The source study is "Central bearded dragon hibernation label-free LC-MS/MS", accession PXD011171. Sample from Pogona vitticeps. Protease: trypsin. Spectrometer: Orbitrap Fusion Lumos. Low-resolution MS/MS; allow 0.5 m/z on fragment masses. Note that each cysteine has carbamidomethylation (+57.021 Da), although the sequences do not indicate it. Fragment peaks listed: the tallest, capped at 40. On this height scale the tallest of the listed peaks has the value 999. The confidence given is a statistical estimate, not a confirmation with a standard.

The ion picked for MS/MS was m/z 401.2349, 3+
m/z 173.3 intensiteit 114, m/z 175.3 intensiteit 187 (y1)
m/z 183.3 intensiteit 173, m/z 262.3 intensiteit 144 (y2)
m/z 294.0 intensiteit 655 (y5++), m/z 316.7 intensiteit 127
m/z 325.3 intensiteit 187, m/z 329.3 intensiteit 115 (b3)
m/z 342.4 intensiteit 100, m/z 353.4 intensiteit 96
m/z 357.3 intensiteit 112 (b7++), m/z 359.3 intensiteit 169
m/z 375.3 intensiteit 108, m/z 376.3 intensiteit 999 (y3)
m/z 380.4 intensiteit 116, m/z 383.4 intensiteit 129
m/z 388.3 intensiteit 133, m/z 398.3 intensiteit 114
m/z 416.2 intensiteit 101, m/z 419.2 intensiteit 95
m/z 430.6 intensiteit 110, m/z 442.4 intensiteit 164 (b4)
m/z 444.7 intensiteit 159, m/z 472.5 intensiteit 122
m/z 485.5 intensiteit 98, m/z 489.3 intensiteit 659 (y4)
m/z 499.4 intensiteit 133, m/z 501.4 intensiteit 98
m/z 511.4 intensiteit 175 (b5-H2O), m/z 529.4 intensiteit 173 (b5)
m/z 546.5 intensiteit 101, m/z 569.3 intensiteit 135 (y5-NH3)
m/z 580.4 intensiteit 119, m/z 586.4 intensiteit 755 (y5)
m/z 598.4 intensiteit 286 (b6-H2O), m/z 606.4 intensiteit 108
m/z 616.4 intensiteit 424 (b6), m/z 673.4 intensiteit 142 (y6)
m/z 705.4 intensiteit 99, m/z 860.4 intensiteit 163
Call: KLSLSSPINSR
Probability correct: 99%
Modifications: none
Share of listed intensity explained: 63%
Protein's organism: Pogona vitticeps
Precursor neutral mass: 1200.683 Da